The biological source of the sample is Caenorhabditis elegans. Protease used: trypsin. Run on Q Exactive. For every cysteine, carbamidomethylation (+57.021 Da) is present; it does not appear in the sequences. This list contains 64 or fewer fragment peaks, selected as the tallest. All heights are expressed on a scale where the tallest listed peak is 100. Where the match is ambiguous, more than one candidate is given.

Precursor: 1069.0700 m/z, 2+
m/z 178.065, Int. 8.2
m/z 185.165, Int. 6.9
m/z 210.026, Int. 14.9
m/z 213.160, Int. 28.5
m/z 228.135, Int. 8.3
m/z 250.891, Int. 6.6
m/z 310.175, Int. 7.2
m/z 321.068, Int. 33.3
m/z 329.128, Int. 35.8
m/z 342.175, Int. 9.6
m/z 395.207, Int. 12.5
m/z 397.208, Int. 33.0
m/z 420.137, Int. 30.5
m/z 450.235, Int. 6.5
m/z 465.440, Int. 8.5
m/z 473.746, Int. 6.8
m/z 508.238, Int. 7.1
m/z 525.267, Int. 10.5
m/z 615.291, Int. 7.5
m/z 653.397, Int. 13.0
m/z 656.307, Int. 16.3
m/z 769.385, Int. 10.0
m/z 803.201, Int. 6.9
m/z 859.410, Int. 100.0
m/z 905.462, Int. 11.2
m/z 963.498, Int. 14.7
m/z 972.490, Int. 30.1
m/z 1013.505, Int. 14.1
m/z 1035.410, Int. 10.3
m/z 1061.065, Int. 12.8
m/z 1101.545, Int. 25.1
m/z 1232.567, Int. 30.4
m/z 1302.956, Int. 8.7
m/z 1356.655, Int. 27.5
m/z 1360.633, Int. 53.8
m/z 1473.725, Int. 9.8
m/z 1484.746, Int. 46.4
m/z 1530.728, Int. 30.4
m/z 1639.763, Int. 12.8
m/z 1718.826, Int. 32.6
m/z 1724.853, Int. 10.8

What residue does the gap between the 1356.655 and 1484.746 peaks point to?
They sit 128.091 apart, and that matches lysine (K) (residue mass 128.095).

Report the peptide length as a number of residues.
18 residues long.

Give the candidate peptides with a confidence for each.
VLVQNVKDLDMLLMQSYK - 99%

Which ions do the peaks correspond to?
310.175 -> y(2); 397.208 -> y(3); 525.267 -> y(4); 656.307 -> y(5); 769.385 -> y(6); 1356.655 -> y(11); 1484.746 -> y(12); 213.160 -> b(2); 653.397 -> b(6); 508.238 -> y(4)-NH3; 185.165 -> a(2); 342.175 -> int. VQN
Further peaks fit a co-eluting peptide: CCVSTGIQMELPFGYYGR (2+), giving 321.068 -> b(2); 420.137 -> b(3); 615.291 -> y(5); 859.410 -> y(7); 972.490 -> y(8); 1232.567 -> y(10); 1360.633 -> y(11); 1473.725 -> y(12); 1718.826 -> y(15)